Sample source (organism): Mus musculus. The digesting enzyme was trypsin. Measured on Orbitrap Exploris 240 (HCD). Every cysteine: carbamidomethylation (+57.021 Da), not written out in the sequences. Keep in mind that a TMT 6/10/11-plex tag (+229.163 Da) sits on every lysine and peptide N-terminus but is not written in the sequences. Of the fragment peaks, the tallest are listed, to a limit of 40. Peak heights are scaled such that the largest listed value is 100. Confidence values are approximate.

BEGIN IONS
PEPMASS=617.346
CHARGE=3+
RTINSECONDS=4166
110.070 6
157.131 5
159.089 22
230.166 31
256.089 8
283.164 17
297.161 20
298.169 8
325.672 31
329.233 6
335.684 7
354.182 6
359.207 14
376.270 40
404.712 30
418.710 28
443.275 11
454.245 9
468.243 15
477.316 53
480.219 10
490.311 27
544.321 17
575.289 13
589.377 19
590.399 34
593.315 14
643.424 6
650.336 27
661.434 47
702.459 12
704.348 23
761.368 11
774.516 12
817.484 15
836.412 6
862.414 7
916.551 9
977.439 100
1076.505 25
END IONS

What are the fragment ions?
{"230.166": "cleaved tag", "329.233": "b1", "376.270": "y1", "443.275": "b2", "477.316": "y2", "544.321": "b3", "590.399": "y3", "643.424": "y4-H2O", "661.434": "y4", "704.348": "b4", "761.368": "b5", "774.516": "y5", "862.414": "b6", "977.439": "b7", "1076.505": "b8"}

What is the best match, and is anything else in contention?
VNTCGTDVIALTK [0.99]

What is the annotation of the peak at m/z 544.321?
The signal at m/z 544.321 is annotated b3: the first 3 residues (VNT), charge 1+.

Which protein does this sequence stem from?
BLOC-1-related complex subunit 7 (Borcs7, Q9CRC6), residues 24 to 36.